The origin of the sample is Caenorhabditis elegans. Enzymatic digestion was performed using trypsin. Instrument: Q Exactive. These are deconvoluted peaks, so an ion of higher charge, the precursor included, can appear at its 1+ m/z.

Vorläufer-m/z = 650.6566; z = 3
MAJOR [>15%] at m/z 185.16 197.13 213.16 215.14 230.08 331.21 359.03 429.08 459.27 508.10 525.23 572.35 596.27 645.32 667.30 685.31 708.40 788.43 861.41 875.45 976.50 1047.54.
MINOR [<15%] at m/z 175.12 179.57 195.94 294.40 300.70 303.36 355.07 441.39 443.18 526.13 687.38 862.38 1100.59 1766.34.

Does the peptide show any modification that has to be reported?
No, there is none to report.

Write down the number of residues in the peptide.
20 residues.

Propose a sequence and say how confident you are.
ELGGDAAAFAATSTDLQGVR (confident)

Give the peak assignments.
{"175.12": "y1", "215.14": "a2", "230.08": "GGD internal", "331.21": "y3", "459.27": "y4", "525.23": "b6-18", "572.35": "y5", "596.27": "b7-18", "667.30": "b8-18", "685.31": "b8", "687.38": "y6", "788.43": "y7", "875.45": "y8", "976.50": "y9", "1047.54": "y10"}